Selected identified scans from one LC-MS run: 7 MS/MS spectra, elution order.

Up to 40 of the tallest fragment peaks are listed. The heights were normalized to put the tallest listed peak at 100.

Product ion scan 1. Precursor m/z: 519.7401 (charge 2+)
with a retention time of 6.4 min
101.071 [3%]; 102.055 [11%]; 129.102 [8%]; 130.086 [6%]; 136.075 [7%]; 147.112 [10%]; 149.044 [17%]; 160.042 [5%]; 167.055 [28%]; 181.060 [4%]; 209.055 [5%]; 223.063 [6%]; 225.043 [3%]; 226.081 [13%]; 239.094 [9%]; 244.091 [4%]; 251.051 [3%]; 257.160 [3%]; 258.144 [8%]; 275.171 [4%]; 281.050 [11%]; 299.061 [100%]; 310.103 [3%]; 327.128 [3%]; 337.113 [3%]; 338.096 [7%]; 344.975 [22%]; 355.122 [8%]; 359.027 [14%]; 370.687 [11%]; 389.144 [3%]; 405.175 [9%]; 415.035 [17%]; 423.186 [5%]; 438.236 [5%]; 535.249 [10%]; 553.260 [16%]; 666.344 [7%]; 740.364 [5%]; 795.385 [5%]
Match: ENELS[Formyl]YQK
Confidence: 0.90
Protein match: Major vault protein alpha (mvpA, P34118)
Protein positions: 741-748
Assignments:
101.071 [3%] [immonium Q]; 102.055 [11%] [a1]; 129.102 [8%] [y1-H2O]; 130.086 [6%] [y1-NH3]; 136.075 [7%] [immonium Y]; 147.112 [10%] [y1]; 149.044 [17%] [n/a]; 160.042 [5%] [n/a]; 167.055 [28%] [n/a]; 181.060 [4%] [n/a]; 209.055 [5%] [n/a]; 223.063 [6%] [n/a]; 225.043 [3%] [n/a]; 226.081 [13%] [b2-H2O]; 239.094 [9%] [n/a]; 244.091 [4%] [b2]; 251.051 [3%] [n/a]; 257.160 [3%] [y2-H2O]; 258.144 [8%] [y2-NH3]; 275.171 [4%] [y2]; 281.050 [11%] [n/a]; 299.061 [100%] [n/a]; 310.103 [3%] [n/a]; 327.128 [3%] [n/a]; 337.113 [3%] [n/a]; 338.096 [7%] [n/a]; 344.975 [22%] [n/a]; 355.122 [8%] [b3-H2O]; 359.027 [14%] [n/a]; 370.687 [11%] [n/a]; 389.144 [3%] [n/a]; 405.175 [9%] [n/a]; 415.035 [17%] [n/a]; 423.186 [5%] [n/a]; 438.236 [5%] [y3]; 535.249 [10%] [y4-H2O]; 553.260 [16%] [y4]; 666.344 [7%] [y5]; 740.364 [5%] [n/a]; 795.385 [5%] [y6]

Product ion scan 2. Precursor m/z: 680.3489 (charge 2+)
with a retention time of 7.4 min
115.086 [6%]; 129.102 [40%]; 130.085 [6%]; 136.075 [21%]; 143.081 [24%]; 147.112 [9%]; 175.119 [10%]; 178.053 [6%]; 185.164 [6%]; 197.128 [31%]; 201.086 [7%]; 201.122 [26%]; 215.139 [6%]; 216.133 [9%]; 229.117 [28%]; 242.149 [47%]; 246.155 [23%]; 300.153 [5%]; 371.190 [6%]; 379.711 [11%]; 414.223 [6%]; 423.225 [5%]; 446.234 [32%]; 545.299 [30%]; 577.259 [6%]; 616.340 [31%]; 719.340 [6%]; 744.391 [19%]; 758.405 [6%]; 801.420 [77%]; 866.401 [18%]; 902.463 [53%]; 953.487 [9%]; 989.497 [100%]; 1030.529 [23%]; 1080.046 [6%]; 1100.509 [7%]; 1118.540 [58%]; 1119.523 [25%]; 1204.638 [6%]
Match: AAVESTGQAVAEAR
Confidence: 0.99
Protein match: Major vault protein beta (mvpB, P54659)
Protein positions: 700-713
Assignments:
115.086 [6%] [a2]; 129.102 [40%] [n/a]; 130.085 [6%] [n/a]; 136.075 [21%] [n/a]; 143.081 [24%] [b2]; 147.112 [9%] [n/a]; 175.119 [10%] [y1]; 178.053 [6%] [n/a]; 185.164 [6%] [n/a]; 197.128 [31%] [n/a]; 201.086 [7%] [internal-AE]; 201.122 [26%] [internal-VE-CO]; 215.139 [6%] [n/a]; 216.133 [9%] [n/a]; 229.117 [28%] [internal-VE]; 242.149 [47%] [b3]; 246.155 [23%] [y2]; 300.153 [5%] [internal-AVE]; 371.190 [6%] [b4]; 379.711 [11%] [n/a]; 414.223 [6%] [n/a]; 423.225 [5%] [n/a]; 446.234 [32%] [y4]; 545.299 [30%] [y5]; 577.259 [6%] [n/a]; 616.340 [31%] [y6]; 719.340 [6%] [n/a]; 744.391 [19%] [y7]; 758.405 [6%] [n/a]; 801.420 [77%] [y8]; 866.401 [18%] [n/a]; 902.463 [53%] [y9]; 953.487 [9%] [n/a]; 989.497 [100%] [y10]; 1030.529 [23%] [n/a]; 1080.046 [6%] [n/a]; 1100.509 [7%] [n/a]; 1118.540 [58%] [y11]; 1119.523 [25%] [n/a]; 1204.638 [6%] [n/a]

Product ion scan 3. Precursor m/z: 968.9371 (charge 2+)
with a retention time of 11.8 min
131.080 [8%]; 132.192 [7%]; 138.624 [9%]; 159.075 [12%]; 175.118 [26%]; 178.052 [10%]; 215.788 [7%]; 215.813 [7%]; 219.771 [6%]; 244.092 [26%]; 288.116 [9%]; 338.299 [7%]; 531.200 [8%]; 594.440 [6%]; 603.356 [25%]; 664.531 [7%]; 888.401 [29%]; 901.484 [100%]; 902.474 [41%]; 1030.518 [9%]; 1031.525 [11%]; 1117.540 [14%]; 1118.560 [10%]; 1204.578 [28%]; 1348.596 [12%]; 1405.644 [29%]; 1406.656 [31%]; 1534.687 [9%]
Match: SAENEGGSSSEPNSPFALR isolated at M+1
Confidence: 0.99
Protein match: WW domain-containing protein (DDB_G0293596, Q54BJ4)
Protein positions: 269-287
Assignments:
131.080 [8%] [a2]; 132.192 [7%] [n/a]; 138.624 [9%] [n/a]; 159.075 [12%] [b2]; 175.118 [26%] [y1]; 178.052 [10%] [n/a]; 215.788 [7%] [n/a]; 215.813 [7%] [n/a]; 219.771 [6%] [n/a]; 244.092 [26%] [internal-EN]; 288.116 [9%] [b3]; 338.299 [7%] [n/a]; 531.200 [8%] [b5]; 594.440 [6%] [n/a]; 603.356 [25%] [y5]; 664.531 [7%] [n/a]; 888.401 [29%] [n/a]; 901.484 [100%] [y8]; 902.474 [41%] [n/a]; 1030.518 [9%] [y9]; 1031.525 [11%] [y9 13C]; 1117.540 [14%] [y10]; 1118.560 [10%] [n/a]; 1204.578 [28%] [y11]; 1348.596 [12%] [n/a]; 1405.644 [29%] [y14]; 1406.656 [31%] [y14 13C]; 1534.687 [9%] [y15]

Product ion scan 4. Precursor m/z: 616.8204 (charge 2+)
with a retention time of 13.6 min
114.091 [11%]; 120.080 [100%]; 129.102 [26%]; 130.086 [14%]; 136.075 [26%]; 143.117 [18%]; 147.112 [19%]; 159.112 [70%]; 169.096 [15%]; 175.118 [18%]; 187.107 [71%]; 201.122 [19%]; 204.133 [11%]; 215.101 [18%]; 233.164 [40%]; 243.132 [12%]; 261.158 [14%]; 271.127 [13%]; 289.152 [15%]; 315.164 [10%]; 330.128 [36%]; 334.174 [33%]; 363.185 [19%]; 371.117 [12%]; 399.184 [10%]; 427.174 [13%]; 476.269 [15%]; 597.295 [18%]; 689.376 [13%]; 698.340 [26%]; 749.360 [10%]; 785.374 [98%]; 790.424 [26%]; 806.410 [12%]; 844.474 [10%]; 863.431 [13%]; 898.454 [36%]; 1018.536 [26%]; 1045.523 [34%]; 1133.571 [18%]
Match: SVFLSTSTSFR isolated at M+1
Confidence: 0.99
Protein match: IPT/TIG domain-containing protein (DDB_G0284807, Q54P41)
Protein positions: 369-379
Assignments:
114.091 [11%] [n/a]; 120.080 [100%] [immonium F]; 129.102 [26%] [n/a]; 130.086 [14%] [n/a]; 136.075 [26%] [n/a]; 143.117 [18%] [n/a]; 147.112 [19%] [n/a]; 159.112 [70%] [a2]; 169.096 [15%] [b2-H2O]; 175.118 [18%] [y1]; 187.107 [71%] [b2]; 201.122 [19%] [internal-LS]; 204.133 [11%] [n/a]; 215.101 [18%] [n/a]; 233.164 [40%] [internal-FL-CO]; 243.132 [12%] [n/a]; 261.158 [14%] [internal-FL]; 271.127 [13%] [n/a]; 289.152 [15%] [n/a]; 315.164 [10%] [n/a]; 330.128 [36%] [n/a]; 334.174 [33%] [b3]; 363.185 [19%] [n/a]; 371.117 [12%] [n/a]; 399.184 [10%] [n/a]; 427.174 [13%] [n/a]; 476.269 [15%] [n/a]; 597.295 [18%] [y5]; 689.376 [13%] [n/a]; 698.340 [26%] [y6]; 749.360 [10%] [n/a]; 785.374 [98%] [y7]; 790.424 [26%] [n/a]; 806.410 [12%] [n/a]; 844.474 [10%] [n/a]; 863.431 [13%] [n/a]; 898.454 [36%] [y8]; 1018.536 [26%] [n/a]; 1045.523 [34%] [y9]; 1133.571 [18%] [n/a]

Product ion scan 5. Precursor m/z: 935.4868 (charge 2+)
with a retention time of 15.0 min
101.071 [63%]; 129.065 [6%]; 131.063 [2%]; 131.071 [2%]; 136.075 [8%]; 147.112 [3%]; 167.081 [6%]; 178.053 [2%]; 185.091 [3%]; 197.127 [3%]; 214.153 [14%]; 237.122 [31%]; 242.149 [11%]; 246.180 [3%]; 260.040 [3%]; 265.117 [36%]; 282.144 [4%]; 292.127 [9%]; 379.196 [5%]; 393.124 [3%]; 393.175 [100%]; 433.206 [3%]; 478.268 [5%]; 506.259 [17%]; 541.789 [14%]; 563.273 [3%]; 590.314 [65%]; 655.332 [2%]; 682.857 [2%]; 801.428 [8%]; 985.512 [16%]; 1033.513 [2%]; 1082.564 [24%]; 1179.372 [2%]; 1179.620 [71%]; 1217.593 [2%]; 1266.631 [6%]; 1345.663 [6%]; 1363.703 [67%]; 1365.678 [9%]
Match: TYQIPSPPPSPSIEEVK isolated at M+1
Confidence: 0.99
Protein match: DUF4460 domain-containing protein (DDB_G0277327, Q86K67)
Protein positions: 1057-1073
Assignments:
101.071 [63%] [immonium Q]; 129.065 [6%] [n/a]; 131.063 [2%] [n/a]; 131.071 [2%] [n/a]; 136.075 [8%] [immonium Y]; 147.112 [3%] [y1]; 167.081 [6%] [internal-PS-H2O]; 178.053 [2%] [n/a]; 185.091 [3%] [internal-PS]; 197.127 [3%] [n/a]; 214.153 [14%] [internal-QI-CO]; 237.122 [31%] [a2]; 242.149 [11%] [internal-QI]; 246.180 [3%] [y2]; 260.040 [3%] [n/a]; 265.117 [36%] [b2]; 282.144 [4%] [internal-PSP]; 292.127 [9%] [internal-YQ]; 379.196 [5%] [internal-PSPP]; 393.124 [3%] [n/a]; 393.175 [100%] [b3]; 433.206 [3%] [n/a]; 478.268 [5%] [n/a]; 506.259 [17%] [b4]; 541.789 [14%] [y10++]; 563.273 [3%] [n/a]; 590.314 [65%] [y11++]; 655.332 [2%] [n/a]; 682.857 [2%] [n/a]; 801.428 [8%] [y7]; 985.512 [16%] [y9]; 1033.513 [2%] [n/a]; 1082.564 [24%] [y10]; 1179.372 [2%] [n/a]; 1179.620 [71%] [y11]; 1217.593 [2%] [n/a]; 1266.631 [6%] [n/a]; 1345.663 [6%] [n/a]; 1363.703 [67%] [y13]; 1365.678 [9%] [n/a]

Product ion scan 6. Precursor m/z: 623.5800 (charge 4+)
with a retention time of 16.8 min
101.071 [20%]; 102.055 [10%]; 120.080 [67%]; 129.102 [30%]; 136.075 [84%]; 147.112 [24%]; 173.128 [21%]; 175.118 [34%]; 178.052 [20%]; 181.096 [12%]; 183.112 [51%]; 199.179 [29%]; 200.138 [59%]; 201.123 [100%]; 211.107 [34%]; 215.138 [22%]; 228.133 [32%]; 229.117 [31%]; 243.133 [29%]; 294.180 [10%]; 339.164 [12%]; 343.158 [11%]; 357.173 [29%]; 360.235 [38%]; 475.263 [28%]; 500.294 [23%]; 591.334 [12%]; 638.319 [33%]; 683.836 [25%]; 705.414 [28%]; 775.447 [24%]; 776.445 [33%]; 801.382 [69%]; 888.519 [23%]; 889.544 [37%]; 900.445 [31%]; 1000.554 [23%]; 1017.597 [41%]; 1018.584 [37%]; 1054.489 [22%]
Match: IPTIPYHLTVDNNLVYYN[Deamidated]GKR
Confidence: 0.90
Protein match: Putative bifunctional amine oxidase DDB_G0291301 (DDB_G0291301, Q54EW2)
Protein positions: 596-616
Assignments:
101.071 [20%] [n/a]; 102.055 [10%] [n/a]; 120.080 [67%] [n/a]; 129.102 [30%] [n/a]; 136.075 [84%] [immonium Y]; 147.112 [24%] [n/a]; 173.128 [21%] [n/a]; 175.118 [34%] [y1]; 178.052 [20%] [n/a]; 181.096 [12%] [n/a]; 183.112 [51%] [n/a]; 199.179 [29%] [n/a]; 200.138 [59%] [n/a]; 201.123 [100%] [n/a]; 211.107 [34%] [n/a]; 215.138 [22%] [n/a]; 228.133 [32%] [n/a]; 229.117 [31%] [n/a]; 243.133 [29%] [n/a]; 294.180 [10%] [b3-H2O]; 339.164 [12%] [n/a]; 343.158 [11%] [n/a]; 357.173 [29%] [n/a]; 360.235 [38%] [y3]; 475.263 [28%] [y4]; 500.294 [23%] [n/a]; 591.334 [12%] [n/a]; 638.319 [33%] [y5]; 683.836 [25%] [n/a]; 705.414 [28%] [n/a]; 775.447 [24%] [n/a]; 776.445 [33%] [n/a]; 801.382 [69%] [y6]; 888.519 [23%] [n/a]; 889.544 [37%] [n/a]; 900.445 [31%] [y7]; 1000.554 [23%] [n/a]; 1017.597 [41%] [n/a]; 1018.584 [37%] [b9-H2O]; 1054.489 [22%] [n/a]

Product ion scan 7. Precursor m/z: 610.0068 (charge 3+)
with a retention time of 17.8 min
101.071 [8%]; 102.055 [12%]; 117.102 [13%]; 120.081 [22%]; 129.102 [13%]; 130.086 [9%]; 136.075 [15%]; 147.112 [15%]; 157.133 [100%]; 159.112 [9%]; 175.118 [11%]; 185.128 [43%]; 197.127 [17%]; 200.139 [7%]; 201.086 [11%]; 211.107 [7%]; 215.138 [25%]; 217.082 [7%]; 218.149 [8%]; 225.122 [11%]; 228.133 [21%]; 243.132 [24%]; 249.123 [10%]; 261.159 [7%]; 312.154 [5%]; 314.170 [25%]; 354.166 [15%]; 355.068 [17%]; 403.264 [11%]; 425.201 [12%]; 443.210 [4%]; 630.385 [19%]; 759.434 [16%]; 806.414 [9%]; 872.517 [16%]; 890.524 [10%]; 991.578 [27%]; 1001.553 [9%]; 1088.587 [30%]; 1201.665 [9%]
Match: AIEIEALSEIENLK[Carbamidomethyl]AK
Confidence: 0.90
Protein match: Major vault protein beta (mvpB, P54659)
Protein positions: 736-751
Assignments:
101.071 [8%] [n/a]; 102.055 [12%] [immonium E]; 117.102 [13%] [n/a]; 120.081 [22%] [n/a]; 129.102 [13%] [y1-H2O]; 130.086 [9%] [y1-NH3]; 136.075 [15%] [n/a]; 147.112 [15%] [y1]; 157.133 [100%] [a2]; 159.112 [9%] [n/a]; 175.118 [11%] [n/a]; 185.128 [43%] [b2]; 197.127 [17%] [n/a]; 200.139 [7%] [y2-H2O]; 201.086 [11%] [internal-EA]; 211.107 [7%] [n/a]; 215.138 [25%] [internal-IE-CO]; 217.082 [7%] [internal-SE]; 218.149 [8%] [y2]; 225.122 [11%] [internal-IE-H2O]; 228.133 [21%] [internal-NL]; 243.132 [24%] [internal-IE]; 249.123 [10%] [n/a]; 261.159 [7%] [n/a]; 312.154 [5%] [n/a]; 314.170 [25%] [b3]; 354.166 [15%] [n/a]; 355.068 [17%] [n/a]; 403.264 [11%] [y3]; 425.201 [12%] [n/a]; 443.210 [4%] [internal-EIEA]; 630.385 [19%] [y5]; 759.434 [16%] [y6]; 806.414 [9%] [n/a]; 872.517 [16%] [y7]; 890.524 [10%] [n/a]; 991.578 [27%] [n/a]; 1001.553 [9%] [y8]; 1088.587 [30%] [y9]; 1201.665 [9%] [y10]

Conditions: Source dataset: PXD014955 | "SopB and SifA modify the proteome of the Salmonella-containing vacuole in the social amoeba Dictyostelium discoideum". Species listed for the study: Dictyostelium discoideum and Salmonella enterica subsp. enterica serovar Typhimurium str. 14028S. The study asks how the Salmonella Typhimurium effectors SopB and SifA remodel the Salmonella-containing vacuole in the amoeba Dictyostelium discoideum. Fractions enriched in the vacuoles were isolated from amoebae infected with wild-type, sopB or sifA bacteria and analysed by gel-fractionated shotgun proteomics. Sample conditions: fraction: gel slice 3. Proteolytic enzyme: trypsin. The instrument in this experiment was Q Exactive; ions were fragmented by HCD.